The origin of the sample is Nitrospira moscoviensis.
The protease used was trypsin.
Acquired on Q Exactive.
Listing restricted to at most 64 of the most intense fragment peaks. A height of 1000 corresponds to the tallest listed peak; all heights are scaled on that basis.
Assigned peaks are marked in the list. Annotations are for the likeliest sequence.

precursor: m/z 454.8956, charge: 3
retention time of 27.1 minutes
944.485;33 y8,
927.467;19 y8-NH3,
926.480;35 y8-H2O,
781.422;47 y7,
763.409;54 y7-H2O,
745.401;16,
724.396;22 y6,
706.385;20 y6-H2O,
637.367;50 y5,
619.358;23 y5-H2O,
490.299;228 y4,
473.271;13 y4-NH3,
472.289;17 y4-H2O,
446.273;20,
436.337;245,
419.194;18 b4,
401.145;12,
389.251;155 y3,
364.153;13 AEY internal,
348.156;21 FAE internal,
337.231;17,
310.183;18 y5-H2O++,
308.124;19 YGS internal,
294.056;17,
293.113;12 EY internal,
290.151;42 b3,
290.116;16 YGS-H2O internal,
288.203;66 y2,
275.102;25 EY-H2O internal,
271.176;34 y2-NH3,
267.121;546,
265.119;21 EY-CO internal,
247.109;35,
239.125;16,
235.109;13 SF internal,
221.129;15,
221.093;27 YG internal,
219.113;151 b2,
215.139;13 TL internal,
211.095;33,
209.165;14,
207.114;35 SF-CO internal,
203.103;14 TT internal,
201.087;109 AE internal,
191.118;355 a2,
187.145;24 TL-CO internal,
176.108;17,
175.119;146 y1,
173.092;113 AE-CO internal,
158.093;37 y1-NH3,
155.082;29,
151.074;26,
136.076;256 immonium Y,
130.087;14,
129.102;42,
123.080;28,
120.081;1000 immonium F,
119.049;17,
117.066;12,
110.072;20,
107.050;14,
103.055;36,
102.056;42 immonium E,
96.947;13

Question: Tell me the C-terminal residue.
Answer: Arginine (R).

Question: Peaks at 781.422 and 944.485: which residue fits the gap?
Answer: A residue mass of 163.063, that of tyrosine (Y), matches the observed gap of 163.063.

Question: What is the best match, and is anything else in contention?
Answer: AFAEYGSFTTLR, high, 99%

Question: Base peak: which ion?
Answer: Ion: immonium F. m/z: 120.081. Corresponds to the immonium ion of phenylalanine.

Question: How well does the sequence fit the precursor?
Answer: Error in ppm: +2.5 (calculated m/z 454.8945).

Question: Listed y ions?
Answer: y1, y2, y3, y4, y5, y6, y7 and y8.